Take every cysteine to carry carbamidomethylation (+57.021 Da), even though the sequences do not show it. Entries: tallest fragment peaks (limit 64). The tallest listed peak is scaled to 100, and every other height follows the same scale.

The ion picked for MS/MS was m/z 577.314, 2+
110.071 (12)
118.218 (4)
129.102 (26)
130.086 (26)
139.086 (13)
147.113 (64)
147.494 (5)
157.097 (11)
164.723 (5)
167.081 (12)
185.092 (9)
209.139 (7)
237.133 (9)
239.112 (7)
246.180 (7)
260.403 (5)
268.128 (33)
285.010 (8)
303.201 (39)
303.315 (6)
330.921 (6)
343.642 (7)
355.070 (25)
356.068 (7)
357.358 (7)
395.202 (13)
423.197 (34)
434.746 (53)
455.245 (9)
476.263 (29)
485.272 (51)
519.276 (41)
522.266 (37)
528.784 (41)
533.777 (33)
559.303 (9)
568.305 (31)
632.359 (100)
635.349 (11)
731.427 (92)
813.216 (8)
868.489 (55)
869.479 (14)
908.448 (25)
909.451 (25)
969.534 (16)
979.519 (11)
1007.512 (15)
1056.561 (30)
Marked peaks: 110.071 immonium H | 129.102 y1-H2O | 130.086 y1-NH3 | 147.113 y1 | 157.097 a2 | 167.081 b2-H2O | 185.092 b2 | 209.139 HV-CO internal | 237.133 HV internal | 239.112 TH internal | 246.180 y2 | 268.128 b3-H2O | 303.201 y3 | 395.202 a4 | 423.197 b4 | 434.746 y8²⁺ | 476.263 y9-H2O²⁺ | 485.272 y9²⁺ | 519.276 y5 | 522.266 b5 | 528.784 y10²⁺ | 568.305 parent-H2O²⁺ | 632.359 y6 | 635.349 b6 | 731.427 y7 | 868.489 y8 | 908.448 b9 | 909.451 b9 13C | 969.534 y9 | 979.519 a10 | 1007.512 b10 | 1056.561 y10
ID: PSTHVLSEGVK
Certainty: secure, 99%
Lower-ranked matches: none in contention
Modified residues: none; Chemical formula: C50H84N14O17; Monoisotopic mass: 1152.6139 Da; Bond coverage: 9 of 10; Precursor neutral mass: 1152.613 Da; Order taken from the database: S7-E8

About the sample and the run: The sample comes from Homo sapiens. The peptide ions were fragmented by HCD.